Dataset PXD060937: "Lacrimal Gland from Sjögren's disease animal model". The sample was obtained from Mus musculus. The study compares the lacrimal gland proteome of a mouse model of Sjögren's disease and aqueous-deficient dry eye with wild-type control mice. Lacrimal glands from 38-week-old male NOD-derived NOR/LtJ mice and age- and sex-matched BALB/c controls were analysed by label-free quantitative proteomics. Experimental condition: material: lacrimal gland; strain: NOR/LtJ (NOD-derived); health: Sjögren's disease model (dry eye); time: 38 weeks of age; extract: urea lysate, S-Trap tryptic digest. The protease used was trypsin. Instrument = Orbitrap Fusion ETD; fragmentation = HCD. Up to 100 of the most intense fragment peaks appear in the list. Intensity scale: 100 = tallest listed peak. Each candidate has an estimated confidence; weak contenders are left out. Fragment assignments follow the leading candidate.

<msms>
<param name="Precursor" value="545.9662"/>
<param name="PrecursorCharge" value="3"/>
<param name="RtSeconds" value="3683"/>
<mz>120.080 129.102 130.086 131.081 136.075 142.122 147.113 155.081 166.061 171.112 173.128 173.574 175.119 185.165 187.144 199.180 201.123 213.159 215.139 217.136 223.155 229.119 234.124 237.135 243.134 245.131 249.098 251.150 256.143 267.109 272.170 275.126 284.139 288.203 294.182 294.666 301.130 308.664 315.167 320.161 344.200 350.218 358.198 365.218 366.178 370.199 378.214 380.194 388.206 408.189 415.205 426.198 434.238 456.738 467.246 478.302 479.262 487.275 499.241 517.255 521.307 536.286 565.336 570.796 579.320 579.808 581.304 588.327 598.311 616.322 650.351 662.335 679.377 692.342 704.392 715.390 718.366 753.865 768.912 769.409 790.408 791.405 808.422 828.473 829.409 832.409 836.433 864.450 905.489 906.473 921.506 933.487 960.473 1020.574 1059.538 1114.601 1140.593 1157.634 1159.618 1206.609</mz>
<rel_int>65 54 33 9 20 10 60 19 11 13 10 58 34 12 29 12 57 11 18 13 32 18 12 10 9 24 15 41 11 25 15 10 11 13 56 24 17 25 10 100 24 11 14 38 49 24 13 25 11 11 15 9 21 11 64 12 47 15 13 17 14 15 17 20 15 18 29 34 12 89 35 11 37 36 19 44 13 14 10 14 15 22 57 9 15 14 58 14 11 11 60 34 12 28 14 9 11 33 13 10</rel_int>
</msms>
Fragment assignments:
- 147.113: y1 +K
- 294.182: y2 +F
- 365.218: y3 +A
- 478.302: y4 +L
- 565.336: y5 +S
- 679.377: y6 +N
- 808.422: y7 +E
- 921.506: y8 +L
- 1020.574: y9 +V
- 1157.634: y10 +H
- 579.320: y10^2+
- 704.392: y12^2+ +HI
- 768.912: y13^2+ +E
- 229.119: b2 +VE
- 366.178: b3 +H
- 479.262: b4 +I
- 616.322: b5 +H
- 308.664: b5^2+
- 715.390: b6 +V
- 358.198: b6^2+
- 828.473: b7 +L
- 536.286: b9^2+ +EN
- 129.102: y1-H2O
- 130.086: y1-NH3
- 790.408: y7-H2O
- 598.311: b5-H2O
- 570.796: b10-H2O^2+
- 201.123: a2
- 588.327: a5
- 185.165: int. VL-CO
- 213.159: int. VL
- 215.139: int. LE-CO
- 223.155: int. HI-CO
- 237.135: int. HV
- 243.134: int. LE
- 249.098: int. EH-H2O
- 251.150: int. HI
- 267.109: int. EH
- 315.167: int. NSL
- 350.218: int. IHV
- 380.194: int. EHI
- 487.275: int. HIHV
- 517.255: int. EHIH
- 120.080: imm F
- 769.409: y13^2+ isotope
Candidate: VEHIHVLENSLAFK [almost certain, 99%]
Calculated monoisotopic mass: 1634.8780 Da | Precursor error: -0.8 ppm | Matched intensity: 54% | Cleavages seen: 13 of 13 | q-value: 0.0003 | Protein match: Major urinary protein 4 (Mup4, P11590) | Location: 58-71 | Taxon: Mus musculus | Neutral mass: 1634.877 Da | Specificity: one end was not made by the enzyme